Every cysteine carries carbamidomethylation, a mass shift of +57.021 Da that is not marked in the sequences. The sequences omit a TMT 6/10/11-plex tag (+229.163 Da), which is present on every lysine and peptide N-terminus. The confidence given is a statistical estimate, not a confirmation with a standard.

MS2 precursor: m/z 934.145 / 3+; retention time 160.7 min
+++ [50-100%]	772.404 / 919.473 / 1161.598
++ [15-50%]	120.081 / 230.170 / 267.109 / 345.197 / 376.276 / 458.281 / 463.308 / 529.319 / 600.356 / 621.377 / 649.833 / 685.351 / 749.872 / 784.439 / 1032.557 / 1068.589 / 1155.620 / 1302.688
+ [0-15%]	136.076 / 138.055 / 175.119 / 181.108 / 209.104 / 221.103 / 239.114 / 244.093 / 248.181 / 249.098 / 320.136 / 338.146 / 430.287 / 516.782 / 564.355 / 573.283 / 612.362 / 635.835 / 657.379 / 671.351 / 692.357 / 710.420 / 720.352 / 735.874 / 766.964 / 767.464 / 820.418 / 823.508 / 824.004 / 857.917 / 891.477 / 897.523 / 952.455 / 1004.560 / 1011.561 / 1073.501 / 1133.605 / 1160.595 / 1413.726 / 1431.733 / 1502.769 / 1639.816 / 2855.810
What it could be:
- DIAAGDFIEHAEFSGNLYGTSK	99%
Modified residues: only the fixed ones; Elemental formula: C120[13C]8H192N28[15N]2O40; Monoisotopic mass: 2799.4121 Da; Explained intensity: 90%; Cleavages seen: 21 of 21; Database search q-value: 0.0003; Protein: Guanylate kinase (GUK1, Q16774); Species: Homo sapiens; Stretches of unproven order: none
Peaks accounted for: b6 = 772.404 | b9 = 1161.598 | b7 = 919.473 | y4 = 621.377 | b10++ = 649.833 | y5 = 784.439 | tag ion = 230.170 | b8 = 1032.557 | b12++ = 749.872 | y1 = 376.276 | b3 = 529.319 | y2 = 463.308 | b1 = 345.197 | y9 = 1155.620 | b11++ = 685.351 | imm(F) = 120.081 | b2 = 458.281 | b4 = 600.356 | y8 = 1068.589 | EH internal = 267.109 | y10 = 1302.688 | HA internal = 209.104 | y6 = 897.523 | y11 = 1431.733 | y12 = 1502.769 | y3 = 564.355 | EHA internal = 338.146 | EHA-H2O internal = 320.136 | a7 = 891.477 | EH-H2O internal = 249.098 | b16++ = 952.455 | y7 = 1011.561 | a2 = 430.287 | AGD internal = 244.093 | a9 = 1133.605 | b5 = 657.379 | a8 = 1004.560 | imm(Y) = 136.076 | y11-H2O = 1413.726 | HA-CO internal = 181.108 | y13++ = 820.418 | y13 = 1639.816 | EH-CO internal = 239.114 | b14-H2O++ = 857.917

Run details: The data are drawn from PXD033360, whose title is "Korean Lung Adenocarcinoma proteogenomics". Sample organism: Homo sapiens. The sample: material: lung tissue; clinical group: never-smoker lung adenocarcinoma without EGFR or ALK alteration; extract: tryptic peptides, high-pH reversed-phase fraction, global proteome; fraction: 8. The proteins were cleaved with trypsin. Instrument = Q Exactive; fragmentation = HCD.